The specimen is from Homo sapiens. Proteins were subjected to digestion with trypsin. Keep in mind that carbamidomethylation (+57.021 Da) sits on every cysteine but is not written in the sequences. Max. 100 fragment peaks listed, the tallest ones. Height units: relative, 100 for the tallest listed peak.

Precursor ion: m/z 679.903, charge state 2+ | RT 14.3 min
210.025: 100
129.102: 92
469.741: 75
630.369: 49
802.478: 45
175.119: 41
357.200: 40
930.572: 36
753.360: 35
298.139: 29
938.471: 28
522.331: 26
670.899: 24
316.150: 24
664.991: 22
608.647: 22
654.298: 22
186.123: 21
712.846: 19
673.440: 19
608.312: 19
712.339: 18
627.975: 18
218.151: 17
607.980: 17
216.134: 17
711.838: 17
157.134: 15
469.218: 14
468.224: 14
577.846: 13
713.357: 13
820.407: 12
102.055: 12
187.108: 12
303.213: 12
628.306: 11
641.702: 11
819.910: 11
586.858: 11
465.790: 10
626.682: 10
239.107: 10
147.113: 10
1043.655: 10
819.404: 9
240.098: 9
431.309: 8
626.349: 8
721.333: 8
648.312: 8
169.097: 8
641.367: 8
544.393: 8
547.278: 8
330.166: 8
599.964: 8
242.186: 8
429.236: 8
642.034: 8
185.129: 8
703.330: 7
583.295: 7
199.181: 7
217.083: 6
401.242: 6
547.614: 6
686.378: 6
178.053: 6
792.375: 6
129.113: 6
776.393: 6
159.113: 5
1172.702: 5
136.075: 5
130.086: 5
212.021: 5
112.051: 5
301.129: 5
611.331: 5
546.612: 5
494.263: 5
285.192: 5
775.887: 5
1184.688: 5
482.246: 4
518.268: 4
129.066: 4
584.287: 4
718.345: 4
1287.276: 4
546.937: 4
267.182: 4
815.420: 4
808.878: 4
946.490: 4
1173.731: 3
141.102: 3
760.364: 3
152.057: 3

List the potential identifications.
{"VSELKEELKKR": "99%"}

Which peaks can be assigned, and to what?
630.369 is y10 2+ | 802.478 is y6 | 175.119 is y1 | 930.572 is y7 | 298.139 is b3-H2O | 522.331 is y8 2+ | 670.899 is parent-H2O 2+ | 316.150 is b3 | 673.440 is y5 | 577.846 is y9-H2O 2+ | 102.055 is imm. E | 187.108 is b2 | 303.213 is y2 | 586.858 is y9 2+ | 465.790 is y7 2+ | 1043.655 is y8 | 431.309 is y3 | 169.097 is b2-H2O | 544.393 is y4 | 330.166 is internal SEL | 429.236 is b4 | 401.242 is a4 | 686.378 is b6 | 129.113 is imm. R | 159.113 is a2 | 1172.702 is y9 | 1184.688 is b10 | 815.420 is b7

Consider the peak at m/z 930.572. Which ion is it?
Ion y7 is the peak at m/z 930.572: the last 7 residues (KEELKKR), charge 1+.